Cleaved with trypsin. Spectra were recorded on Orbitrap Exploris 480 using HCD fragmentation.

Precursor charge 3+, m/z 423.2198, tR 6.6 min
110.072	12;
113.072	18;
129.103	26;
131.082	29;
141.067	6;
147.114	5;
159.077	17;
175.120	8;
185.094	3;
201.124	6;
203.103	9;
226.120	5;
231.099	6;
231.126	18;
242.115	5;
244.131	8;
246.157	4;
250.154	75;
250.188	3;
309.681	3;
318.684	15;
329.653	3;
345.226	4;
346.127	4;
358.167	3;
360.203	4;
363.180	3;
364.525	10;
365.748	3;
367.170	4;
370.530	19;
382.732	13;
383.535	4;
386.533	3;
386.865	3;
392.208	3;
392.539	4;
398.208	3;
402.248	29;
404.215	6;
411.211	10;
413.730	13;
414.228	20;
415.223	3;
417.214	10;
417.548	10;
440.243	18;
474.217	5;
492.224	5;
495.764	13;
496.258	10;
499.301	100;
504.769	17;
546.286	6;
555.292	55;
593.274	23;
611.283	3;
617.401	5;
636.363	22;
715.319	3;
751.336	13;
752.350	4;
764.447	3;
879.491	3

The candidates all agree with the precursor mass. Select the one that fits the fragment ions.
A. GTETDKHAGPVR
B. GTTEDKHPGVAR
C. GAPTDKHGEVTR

GTTEDKHPGVAR, labeled B. The matched b and y ions number 11 for A, 14 for B and 3 for C.

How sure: confident, 99%
Peak annotations:
110.07 immonium H
131.08 a2
141.07 b2-H2O
159.08 b2
175.12 y1
185.09 internal TT-H2O
203.10 internal TT
231.10 internal TE
242.12 b3-H2O
244.13 internal DK
246.16 y2
250.15 y5++
318.68 y6++
345.23 y3
346.13 internal TED
370.53 y10+++
382.73 y7++
402.25 y4
404.22 y11+++
417.21 precursor-H2O+++
417.55 precursor-NH3+++
440.24 y8++
495.76 y9-H2O++
496.26 y9-NH3++
499.30 y5
504.77 y9++
546.29 y10-H2O++
555.29 y10++
636.36 y6
751.34 b7-H2O
879.49 y8